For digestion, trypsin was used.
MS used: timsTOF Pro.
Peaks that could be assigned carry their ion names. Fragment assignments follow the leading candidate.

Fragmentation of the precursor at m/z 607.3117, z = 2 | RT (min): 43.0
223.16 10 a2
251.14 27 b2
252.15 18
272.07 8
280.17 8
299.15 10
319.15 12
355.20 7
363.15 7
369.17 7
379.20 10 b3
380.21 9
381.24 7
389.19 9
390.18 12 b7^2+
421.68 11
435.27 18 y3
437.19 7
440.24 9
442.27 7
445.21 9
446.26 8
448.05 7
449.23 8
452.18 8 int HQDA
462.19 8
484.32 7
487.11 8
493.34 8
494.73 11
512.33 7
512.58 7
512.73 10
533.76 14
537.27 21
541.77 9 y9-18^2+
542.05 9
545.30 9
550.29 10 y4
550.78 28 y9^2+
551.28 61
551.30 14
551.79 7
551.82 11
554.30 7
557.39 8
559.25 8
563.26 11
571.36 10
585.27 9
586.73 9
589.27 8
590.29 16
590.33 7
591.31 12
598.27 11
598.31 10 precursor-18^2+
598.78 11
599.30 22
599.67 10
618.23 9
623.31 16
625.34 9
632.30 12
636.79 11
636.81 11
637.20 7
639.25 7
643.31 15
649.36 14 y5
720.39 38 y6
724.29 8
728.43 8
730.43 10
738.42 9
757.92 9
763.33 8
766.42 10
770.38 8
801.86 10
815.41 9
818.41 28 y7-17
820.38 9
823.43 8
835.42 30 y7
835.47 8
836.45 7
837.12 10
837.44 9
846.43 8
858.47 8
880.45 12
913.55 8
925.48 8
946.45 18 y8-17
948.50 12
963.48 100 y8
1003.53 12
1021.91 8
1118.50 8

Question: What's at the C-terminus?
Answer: Arginine, R.

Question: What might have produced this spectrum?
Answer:
#1 LHQDAVDLFR	high

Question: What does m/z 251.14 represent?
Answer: That peak, m/z 251.14, is b2: the first 2 residues (LH), charge 1+.

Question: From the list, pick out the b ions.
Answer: b2, b3 and b7.